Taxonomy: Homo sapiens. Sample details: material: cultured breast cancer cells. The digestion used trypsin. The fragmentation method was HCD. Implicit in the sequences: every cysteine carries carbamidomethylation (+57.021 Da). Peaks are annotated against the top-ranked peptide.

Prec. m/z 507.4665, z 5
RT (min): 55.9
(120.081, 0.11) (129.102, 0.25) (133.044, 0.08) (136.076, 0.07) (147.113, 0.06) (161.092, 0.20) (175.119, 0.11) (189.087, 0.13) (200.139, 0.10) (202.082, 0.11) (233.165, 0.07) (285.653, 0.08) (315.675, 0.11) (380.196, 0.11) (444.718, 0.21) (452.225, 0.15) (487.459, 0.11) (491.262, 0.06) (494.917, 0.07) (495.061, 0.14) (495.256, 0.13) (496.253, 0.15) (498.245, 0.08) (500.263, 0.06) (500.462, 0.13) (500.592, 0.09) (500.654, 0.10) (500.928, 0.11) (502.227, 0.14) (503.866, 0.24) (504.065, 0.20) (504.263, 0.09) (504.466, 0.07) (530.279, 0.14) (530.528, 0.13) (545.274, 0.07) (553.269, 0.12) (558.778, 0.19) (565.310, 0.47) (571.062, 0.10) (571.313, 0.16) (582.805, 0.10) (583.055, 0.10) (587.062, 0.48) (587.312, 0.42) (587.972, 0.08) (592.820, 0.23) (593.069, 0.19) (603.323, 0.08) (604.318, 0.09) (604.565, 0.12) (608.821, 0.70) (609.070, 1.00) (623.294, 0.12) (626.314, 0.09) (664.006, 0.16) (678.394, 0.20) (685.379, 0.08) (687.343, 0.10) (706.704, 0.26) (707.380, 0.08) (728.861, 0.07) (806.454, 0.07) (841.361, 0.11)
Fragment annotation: 175.119: y1 | 315.675: y5(2+) | 380.196: y6(2+) | 444.718: y7(2+) | 502.227: y8(2+) | 558.778: y9(2+) | 623.294: y10(2+) | 687.343: y11(2+) | 545.274: y13(3+) | 587.972: y14(3+) | 626.314: y15(3+) | 664.006: y16(3+) | 706.704: y17(3+) | 189.087: b2 | 161.092: a2 | 503.866: p-18(5+) | 504.065: p-17(5+) | 504.263: p-17(5+) M+1 | 504.466: p-17(5+) M+2
Putative IDs:
* TSNIKLDKIM(+15.99)KELDEEGNQRR: 99%
Mods: oxidation on M10
Chemical formula: C104H181N33O38S
Precursor error: -0.2 ppm
Intensity explained: 26%
Bond coverage: 14 of 20
Neutral mass: 2532.296 Da
Stretches of unproven order: T1-S2, N3-I4, I9-M10, G17-R20